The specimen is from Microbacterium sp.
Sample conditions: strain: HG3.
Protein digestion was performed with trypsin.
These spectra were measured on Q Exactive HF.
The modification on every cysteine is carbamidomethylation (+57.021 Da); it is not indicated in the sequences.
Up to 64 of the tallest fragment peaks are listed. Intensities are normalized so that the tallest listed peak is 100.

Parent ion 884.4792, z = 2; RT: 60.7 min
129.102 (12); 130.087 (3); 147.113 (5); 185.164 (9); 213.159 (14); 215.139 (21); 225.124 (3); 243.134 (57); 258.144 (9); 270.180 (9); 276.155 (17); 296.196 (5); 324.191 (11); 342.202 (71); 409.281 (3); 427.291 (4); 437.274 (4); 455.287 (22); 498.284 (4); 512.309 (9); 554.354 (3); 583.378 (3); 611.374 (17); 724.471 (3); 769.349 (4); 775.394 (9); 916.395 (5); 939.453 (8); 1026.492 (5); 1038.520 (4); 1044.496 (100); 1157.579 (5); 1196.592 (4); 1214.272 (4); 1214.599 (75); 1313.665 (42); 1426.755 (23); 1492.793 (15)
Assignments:
m/z 129.102: y1-H2O
m/z 130.087: y1-NH3
m/z 147.113: y1
m/z 185.164: internal LV-CO
m/z 213.159: internal LV
m/z 215.139: a2
m/z 225.124: b2-H2O
m/z 243.134: b2
m/z 258.144: y2-H2O
m/z 270.180: internal IVG
m/z 276.155: y2
m/z 324.191: b3-H2O
m/z 342.202: b3
m/z 427.291: a4
m/z 437.274: b4-H2O
m/z 455.287: b4
m/z 554.354: b5
m/z 583.378: a6
m/z 611.374: b6
m/z 775.394: y6
m/z 1026.492: y9-H2O
m/z 1044.496: y9
m/z 1157.579: y10
m/z 1196.592: y11-H2O
m/z 1214.599: y11
m/z 1313.665: y12
m/z 1426.755: y13
m/z 1492.793: b14
Possible identities:
  ELVIVGIPGDREVDEK: 0.99
Molecular formula: C77H130N20O27
Precursor error: +1.4 ppm
Explained intensity: 92%
Bonds covered: 9 of 15
Observed mass: 1766.944 Da
Order taken from the database: E1-L2, P8-D10, R11-D14